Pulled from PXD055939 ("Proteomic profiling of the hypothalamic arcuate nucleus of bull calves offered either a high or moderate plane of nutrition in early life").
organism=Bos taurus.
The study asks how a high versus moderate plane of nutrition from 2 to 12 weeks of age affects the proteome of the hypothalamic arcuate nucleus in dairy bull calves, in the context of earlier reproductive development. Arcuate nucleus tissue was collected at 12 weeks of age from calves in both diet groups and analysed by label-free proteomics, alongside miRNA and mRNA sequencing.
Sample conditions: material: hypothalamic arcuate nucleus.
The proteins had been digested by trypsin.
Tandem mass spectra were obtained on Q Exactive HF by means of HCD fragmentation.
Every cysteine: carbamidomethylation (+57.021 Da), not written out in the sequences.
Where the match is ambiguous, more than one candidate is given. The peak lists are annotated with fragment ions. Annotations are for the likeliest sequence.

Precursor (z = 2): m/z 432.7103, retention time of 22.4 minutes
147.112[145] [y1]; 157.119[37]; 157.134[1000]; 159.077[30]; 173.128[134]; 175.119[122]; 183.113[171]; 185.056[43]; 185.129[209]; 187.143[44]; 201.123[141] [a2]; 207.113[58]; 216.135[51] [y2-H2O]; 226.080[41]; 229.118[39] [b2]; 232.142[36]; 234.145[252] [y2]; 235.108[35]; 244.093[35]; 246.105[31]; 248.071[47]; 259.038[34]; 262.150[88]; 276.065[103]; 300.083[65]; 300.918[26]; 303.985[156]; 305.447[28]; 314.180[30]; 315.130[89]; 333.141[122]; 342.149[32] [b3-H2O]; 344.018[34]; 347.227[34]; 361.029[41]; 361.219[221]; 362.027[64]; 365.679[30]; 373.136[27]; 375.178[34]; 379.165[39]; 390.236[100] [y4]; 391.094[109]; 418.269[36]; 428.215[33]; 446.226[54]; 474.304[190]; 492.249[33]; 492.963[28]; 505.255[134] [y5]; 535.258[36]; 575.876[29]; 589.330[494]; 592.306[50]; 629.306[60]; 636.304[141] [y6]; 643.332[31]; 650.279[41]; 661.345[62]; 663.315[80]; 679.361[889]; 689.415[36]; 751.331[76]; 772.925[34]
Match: EVMDGVSK (secure)
Mods: none | Elemental formula: C35H61N9O14S | Matched intensity: 15% | Backbone bonds with an ion: 5 of 7 | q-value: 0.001 | Organism: Bos taurus | Order taken from the database: E1-V2, G5-V6
Probably co-isolated: DCDIVSR, 2+, precursor 432.70. Ions: y1 175.119, y2 262.150, b2 276.065, y3 361.219, b3 391.094, y4 474.304, y5 589.330